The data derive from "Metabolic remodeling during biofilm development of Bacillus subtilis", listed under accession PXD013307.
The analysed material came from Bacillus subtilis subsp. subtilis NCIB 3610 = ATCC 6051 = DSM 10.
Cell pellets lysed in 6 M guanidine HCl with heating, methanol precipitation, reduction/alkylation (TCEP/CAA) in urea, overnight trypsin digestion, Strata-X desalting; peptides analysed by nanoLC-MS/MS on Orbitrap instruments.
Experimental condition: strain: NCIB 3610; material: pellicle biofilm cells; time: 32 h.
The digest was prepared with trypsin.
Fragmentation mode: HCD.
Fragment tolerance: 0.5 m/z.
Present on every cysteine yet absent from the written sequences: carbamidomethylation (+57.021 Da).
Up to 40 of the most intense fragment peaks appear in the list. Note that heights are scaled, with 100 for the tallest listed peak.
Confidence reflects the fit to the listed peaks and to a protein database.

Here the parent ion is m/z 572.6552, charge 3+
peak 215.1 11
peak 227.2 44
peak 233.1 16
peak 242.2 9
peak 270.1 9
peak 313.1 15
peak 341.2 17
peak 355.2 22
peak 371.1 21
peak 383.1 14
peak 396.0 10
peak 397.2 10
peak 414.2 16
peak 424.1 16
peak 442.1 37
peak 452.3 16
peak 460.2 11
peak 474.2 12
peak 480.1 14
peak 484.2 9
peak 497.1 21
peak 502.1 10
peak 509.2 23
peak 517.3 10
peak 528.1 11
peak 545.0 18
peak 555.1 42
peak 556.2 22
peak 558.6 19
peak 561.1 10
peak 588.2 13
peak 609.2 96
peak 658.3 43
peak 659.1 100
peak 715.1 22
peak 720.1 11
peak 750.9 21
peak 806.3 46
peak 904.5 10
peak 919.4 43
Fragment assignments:
mz,ion
561.1,y4
452.3,y8^2
509.2,y9^2 +I
558.6,y10^2 +V
609.2,y11^2 +T
658.3,y12^2 +V
715.1,y13^2 +I
750.9,y14^2 +A
313.1,y2-H2O
270.1,b3-H2O
383.1,b4-H2O
Sequence: ESAIVTVIGLGDVMRR [99%]
Molecular formula: C73H130N22O23S; Precursor mass error: +2.2 ppm; Intensity explained: 31%; Backbone bonds with an ion: 8 of 15; Source protein: Arginine transport system permease protein ArtQ (artQ, P54536); Position in protein: 160-175; Species: Bacillus subtilis; Observed mass: 1714.944 Da; Residues whose order the peaks leave open: E1-S2, G9-D12, V13-R16